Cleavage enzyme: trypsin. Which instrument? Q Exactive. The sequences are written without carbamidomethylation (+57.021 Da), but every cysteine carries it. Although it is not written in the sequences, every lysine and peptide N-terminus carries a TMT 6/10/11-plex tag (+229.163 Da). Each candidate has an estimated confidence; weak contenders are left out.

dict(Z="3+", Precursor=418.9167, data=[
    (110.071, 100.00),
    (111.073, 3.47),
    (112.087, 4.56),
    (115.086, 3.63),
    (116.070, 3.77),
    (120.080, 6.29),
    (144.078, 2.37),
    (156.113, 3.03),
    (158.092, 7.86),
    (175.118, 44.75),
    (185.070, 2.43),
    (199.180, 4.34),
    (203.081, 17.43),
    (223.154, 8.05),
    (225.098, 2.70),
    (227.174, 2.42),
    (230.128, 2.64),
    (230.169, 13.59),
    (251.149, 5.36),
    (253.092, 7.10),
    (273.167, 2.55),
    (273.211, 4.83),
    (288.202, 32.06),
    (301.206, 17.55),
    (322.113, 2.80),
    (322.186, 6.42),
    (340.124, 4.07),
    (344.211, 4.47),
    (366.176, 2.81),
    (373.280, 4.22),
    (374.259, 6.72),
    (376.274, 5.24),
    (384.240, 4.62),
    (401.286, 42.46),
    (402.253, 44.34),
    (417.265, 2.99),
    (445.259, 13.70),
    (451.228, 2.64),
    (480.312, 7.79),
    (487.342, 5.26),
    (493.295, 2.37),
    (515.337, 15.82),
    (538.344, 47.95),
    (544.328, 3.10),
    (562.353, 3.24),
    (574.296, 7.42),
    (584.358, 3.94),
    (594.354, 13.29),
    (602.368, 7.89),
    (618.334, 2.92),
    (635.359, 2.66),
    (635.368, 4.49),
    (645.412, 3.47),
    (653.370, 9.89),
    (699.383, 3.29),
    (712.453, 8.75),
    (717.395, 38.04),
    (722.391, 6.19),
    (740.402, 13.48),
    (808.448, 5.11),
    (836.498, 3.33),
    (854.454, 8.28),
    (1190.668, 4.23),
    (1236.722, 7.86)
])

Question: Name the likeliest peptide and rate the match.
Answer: ATLSDHILR (prob. 99%)

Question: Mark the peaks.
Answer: 175.118 [y1]; 288.202 [y2]; 401.286 [y3]; 538.344 [y4]; 653.370 [y5]; 740.402 [y6]; 301.206 [b1]; 402.253 [b2]; 515.337 [b3]; 602.368 [b4]; 717.395 [b5]; 854.454 [b6]; 158.092 [y1-NH3]; 635.359 [y5-H2O]; 722.391 [y6-H2O]; 384.240 [b2-H2O]; 584.358 [b4-H2O]; 699.383 [b5-H2O]; 273.211 [a1]; 374.259 [a2]; 487.342 [a3]; 199.180 [internal IL-CO]; 223.154 [internal HI-CO]; 225.098 [internal DH-CO]; 227.174 [internal IL]; 251.149 [internal HI]; 253.092 [internal DH]; 322.113 [internal SDH-H2O]; 340.124 [internal SDH]; 366.176 [internal DHI]; 110.071 [H immonium]; 112.087 [R-NH3 immonium]; 230.169 [tag ion]; 111.073 [H immonium 13C]